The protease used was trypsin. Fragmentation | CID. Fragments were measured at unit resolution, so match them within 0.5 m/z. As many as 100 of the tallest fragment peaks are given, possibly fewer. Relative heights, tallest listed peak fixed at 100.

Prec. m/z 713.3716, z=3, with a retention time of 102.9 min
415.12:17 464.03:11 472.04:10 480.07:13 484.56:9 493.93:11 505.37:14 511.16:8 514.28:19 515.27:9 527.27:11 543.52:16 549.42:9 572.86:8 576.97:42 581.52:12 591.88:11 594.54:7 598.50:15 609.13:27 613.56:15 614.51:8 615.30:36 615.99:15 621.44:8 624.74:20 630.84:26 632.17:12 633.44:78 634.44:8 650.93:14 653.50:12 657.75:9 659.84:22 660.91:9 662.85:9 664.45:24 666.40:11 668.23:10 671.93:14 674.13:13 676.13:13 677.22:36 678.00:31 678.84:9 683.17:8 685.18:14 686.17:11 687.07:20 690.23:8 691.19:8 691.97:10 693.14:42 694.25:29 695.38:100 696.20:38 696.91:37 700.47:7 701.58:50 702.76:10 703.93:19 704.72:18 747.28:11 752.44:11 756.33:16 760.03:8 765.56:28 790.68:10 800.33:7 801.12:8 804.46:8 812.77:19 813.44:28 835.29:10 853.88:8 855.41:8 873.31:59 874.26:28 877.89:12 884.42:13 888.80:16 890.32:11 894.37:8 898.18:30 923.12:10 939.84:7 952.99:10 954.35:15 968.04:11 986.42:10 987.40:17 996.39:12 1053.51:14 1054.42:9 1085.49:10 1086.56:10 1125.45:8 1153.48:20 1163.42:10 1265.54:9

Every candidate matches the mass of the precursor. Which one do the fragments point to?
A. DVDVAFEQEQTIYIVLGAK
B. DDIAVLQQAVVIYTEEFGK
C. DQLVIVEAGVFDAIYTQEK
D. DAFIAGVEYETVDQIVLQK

Option B: DDIAVLQQAVVIYTEEFGK. Matched ions (b and y): 1 for A, 16 for B, 3 for C and 3 for D.

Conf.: secure, 99%
Annotated peaks: 415.12 [b4], 480.07 [y4], 514.28 [b5], 515.27 [b5 isotope], 527.27 [b10++], 543.52 [y9++], 576.97 [b11++], 633.44 [b12++], 756.33 [y13++ or b14-H2O++], 765.56 [b14++], 855.41 [y7-H2O or a8], 873.31 [y7], 874.26 [y7 isotope], 894.37 [b16++], 898.18 [y16++], 954.35 [b9 or y17++], 968.04 [b17++], 986.42 [y8], 1053.51 [b10], 1054.42 [b10 isotope], 1085.49 [y9]